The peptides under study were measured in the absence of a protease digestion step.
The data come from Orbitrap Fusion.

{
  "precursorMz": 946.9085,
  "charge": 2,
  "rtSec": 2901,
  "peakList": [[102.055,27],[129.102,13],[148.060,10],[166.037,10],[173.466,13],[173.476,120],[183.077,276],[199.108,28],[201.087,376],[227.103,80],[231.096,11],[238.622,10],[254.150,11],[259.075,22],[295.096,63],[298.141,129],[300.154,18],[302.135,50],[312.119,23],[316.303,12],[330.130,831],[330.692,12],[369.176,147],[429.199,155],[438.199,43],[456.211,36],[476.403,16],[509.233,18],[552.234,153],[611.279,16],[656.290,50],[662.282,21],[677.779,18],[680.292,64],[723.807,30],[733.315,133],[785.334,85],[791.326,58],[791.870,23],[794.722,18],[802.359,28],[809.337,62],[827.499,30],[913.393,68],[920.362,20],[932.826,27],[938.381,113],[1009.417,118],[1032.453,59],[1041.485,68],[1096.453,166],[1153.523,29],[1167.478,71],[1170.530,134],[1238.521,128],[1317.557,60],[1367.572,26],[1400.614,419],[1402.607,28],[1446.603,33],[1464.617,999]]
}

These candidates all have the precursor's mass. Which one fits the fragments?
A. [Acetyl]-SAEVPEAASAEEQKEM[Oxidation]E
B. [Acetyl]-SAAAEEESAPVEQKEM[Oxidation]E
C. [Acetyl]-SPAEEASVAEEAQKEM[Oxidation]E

A, which is [Acetyl]-SAEVPEAASAEEQKEM[Oxidation]E.

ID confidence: very strong
Peak identities: [(102.055, "a1"), (148.060, "y1"), (183.077, "b2-H2O"), (199.108, "PE-CO internal"), (201.087, "b2"), (227.103, "PE internal"), (231.096, "y2-CH4SO"), (295.096, "y2"), (298.141, "PEA internal"), (300.154, "AEV internal"), (302.135, "a3"), (312.119, "b3-H2O"), (330.130, "b3"), (369.176, "PEAA internal"), (429.199, "b4"), (456.211, "PEAAS internal"), (552.234, "y4"), (662.282, "y5-H2O"), (680.292, "y5"), (723.807, "y13-H2O 2+"), (791.326, "y6-H2O"), (809.337, "y6"), (920.362, "y7-H2O"), (938.381, "y7"), (1009.417, "y8"), (1032.453, "y9-CH4SO"), (1096.453, "y9"), (1167.478, "y10"), (1238.521, "y11"), (1367.572, "y12"), (1400.614, "y13-CH4SO"), (1446.603, "y13-H2O"), (1464.617, "y13")]